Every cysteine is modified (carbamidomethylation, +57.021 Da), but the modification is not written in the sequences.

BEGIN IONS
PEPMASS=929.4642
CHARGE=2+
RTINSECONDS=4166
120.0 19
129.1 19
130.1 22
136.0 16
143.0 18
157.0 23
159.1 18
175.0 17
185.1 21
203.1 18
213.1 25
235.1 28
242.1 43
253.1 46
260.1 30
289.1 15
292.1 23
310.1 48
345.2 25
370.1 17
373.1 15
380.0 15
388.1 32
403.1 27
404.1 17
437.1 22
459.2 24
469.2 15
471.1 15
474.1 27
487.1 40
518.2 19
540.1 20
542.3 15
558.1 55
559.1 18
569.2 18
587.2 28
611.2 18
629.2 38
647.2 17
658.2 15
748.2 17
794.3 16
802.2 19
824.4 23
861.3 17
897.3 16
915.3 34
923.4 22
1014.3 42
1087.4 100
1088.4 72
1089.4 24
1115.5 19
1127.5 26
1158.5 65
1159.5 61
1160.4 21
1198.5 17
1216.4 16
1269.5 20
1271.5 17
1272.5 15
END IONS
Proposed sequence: AIGGCGAIAPELTENWAK, near certain
Precursor error: +2.6 ppm
Bond coverage: 10 of 17
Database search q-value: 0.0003
From protein: Uncharacterized protein (A0A913XDD7)
Species: Exaiptasia diaphana
Measured neutral mass: 1856.914 Da
Order not fixed by the main ion series: A1-I2, G4-C5, G6-A7, P10-E11, N15-K18
Fragment assignments:
129.1	y1-H2O+
130.1	y1-NH3+
157.0	a2+
159.1	imm(W)
185.1	b2+
242.1	b3+
459.2	b5+
518.2	y4+
569.2	b7-H2O+
587.2	b7+
647.2	y5+
748.2	y6+
861.3	y7+
1087.4	y9+
1088.4	y9+ 13C
1158.5	y10+

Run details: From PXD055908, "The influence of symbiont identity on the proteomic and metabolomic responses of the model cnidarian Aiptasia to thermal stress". Species sampled: Exaiptasia diaphana. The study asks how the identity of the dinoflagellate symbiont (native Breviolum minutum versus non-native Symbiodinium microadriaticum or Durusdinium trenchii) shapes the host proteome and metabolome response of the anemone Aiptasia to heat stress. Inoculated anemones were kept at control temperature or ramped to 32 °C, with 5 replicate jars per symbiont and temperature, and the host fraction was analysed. The sample: material: host tissue fraction (symbionts removed). For digestion, trypsin was used. Which instrument and fragmentation? Orbitrap Fusion Lumos and HCD. The fragment scans are low resolution (about ±0.5 m/z).